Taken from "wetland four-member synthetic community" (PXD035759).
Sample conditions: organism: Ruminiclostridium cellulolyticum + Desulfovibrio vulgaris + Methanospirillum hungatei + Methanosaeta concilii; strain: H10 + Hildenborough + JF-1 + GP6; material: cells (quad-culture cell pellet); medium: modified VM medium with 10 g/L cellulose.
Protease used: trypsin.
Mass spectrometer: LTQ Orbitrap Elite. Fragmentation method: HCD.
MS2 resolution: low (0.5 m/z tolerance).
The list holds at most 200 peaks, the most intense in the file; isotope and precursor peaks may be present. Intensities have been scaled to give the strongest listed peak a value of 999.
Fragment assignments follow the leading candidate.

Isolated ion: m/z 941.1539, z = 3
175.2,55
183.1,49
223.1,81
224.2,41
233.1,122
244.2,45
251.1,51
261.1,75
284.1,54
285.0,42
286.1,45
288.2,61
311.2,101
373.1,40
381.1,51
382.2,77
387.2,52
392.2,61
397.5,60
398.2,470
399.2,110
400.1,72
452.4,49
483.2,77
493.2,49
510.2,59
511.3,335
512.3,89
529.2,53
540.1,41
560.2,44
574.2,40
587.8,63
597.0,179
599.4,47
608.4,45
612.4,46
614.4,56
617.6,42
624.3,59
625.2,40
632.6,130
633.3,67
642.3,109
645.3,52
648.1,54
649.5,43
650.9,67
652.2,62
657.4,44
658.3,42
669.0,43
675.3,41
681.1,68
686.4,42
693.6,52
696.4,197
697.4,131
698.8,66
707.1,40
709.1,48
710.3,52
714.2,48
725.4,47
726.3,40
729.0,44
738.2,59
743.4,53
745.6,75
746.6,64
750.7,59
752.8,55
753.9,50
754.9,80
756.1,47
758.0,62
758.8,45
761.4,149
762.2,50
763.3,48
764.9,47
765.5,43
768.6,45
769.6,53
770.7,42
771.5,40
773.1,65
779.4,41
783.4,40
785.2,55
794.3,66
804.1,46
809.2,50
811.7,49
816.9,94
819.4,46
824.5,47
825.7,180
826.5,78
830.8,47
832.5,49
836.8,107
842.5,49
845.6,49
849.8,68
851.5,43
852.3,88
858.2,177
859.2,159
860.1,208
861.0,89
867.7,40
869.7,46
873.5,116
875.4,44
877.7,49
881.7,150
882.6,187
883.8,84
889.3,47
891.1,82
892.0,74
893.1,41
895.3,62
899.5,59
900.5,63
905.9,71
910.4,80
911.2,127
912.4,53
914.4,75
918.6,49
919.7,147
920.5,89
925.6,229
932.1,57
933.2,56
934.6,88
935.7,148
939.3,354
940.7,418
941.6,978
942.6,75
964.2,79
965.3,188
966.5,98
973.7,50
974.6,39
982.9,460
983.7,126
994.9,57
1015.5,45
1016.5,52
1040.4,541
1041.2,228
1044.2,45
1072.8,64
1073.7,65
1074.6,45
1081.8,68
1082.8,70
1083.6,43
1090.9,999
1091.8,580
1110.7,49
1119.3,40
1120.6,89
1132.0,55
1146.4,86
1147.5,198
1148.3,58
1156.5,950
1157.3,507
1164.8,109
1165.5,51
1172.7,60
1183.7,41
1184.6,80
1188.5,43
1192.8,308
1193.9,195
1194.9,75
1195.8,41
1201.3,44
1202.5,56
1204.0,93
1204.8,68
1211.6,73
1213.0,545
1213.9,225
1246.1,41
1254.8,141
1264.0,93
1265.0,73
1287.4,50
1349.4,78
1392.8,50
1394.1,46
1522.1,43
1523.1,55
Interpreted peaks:
mz,ion
175.2,y1 +R
288.2,y2 +L
881.7,y8
1192.8,y11 +PTL
597.0,y11^2
632.6,y12^2 +A
1392.8,y13 +E
761.4,y14^2 +E
825.7,y15^2 +Q
910.4,y17^2 +GI
982.9,y19^2 +SG
1040.4,y20^2 +D
1090.9,y21^2 +T
1156.5,y22^2 +M
1213.0,y23^2 +I
858.2,y24^3 +M[+15.9949]
398.2,b3 +SYM[+15.9949]
511.3,b4 +I
642.3,b5 +M
743.4,b6 +T
233.1,b2-H2O
725.4,b6-H2O
223.1,a2
399.2,b3 iso1
512.3,b4 iso1
1193.9,y11 iso1
Candidate sequences:
#1 SYM[+15.9949]IMTDSGGIQEEAPTLGKPVLVLR | very strong
Mods: oxidation on M3 | Theoretical neutral mass: 2820.4402 Da | Error: -0.1 ppm | From protein: UDP-N-acetylglucosamine 2-epimerase (non-hydrolyzing) (Ccel_0262, B8I569) | Observed mass: 2820.440 Da